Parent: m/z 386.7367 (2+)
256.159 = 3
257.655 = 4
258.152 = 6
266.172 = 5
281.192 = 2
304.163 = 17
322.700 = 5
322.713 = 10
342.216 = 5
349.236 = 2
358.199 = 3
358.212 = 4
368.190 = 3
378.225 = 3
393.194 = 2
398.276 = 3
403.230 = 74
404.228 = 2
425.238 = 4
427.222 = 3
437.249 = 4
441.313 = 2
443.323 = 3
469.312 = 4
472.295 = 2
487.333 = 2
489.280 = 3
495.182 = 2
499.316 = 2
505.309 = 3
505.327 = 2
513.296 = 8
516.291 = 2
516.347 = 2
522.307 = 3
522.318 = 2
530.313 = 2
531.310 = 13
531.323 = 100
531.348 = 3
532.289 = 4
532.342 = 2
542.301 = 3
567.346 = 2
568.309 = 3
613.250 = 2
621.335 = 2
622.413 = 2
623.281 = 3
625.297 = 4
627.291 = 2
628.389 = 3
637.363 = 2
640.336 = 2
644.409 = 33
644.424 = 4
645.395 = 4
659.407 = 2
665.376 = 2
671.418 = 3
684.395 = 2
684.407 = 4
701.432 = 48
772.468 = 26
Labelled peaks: 257.66 [y4-NH3^2] | 304.16 [y2] | 322.71 [y5^2] | 342.22 [y6-H2O^2] | 378.23 [p-NH3^2] | 398.28 [internal-GLKV] | 403.23 [y3] | 469.31 [b5] | 531.32 [y4] | 644.41 [y5] | 684.41 [y6-NH3] | 701.43 [y6] | 772.47 [p]
ID: AGLKVER
Chance of being right: 98%
Modified residues: none; Molecular formula: C33H61N11O10; Monoisotopic mass: 771.4603 Da; Intensity explained: 67%; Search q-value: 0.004; Organism: Chryseobacterium nematophagum; Neutral mass: 771.459 Da; Termini: one end was not made by the enzyme; Order not shown by the fragments: E6-R7

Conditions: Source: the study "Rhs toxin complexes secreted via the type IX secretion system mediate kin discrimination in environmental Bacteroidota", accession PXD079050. Species: Chryseobacterium nematophagum. Experimental condition: material: culture supernatant (secreted proteins); genotype: wild type; time: overnight culture; extract: TCA precipitation. The digesting enzyme was trypsin. Measured on timsTOF HT.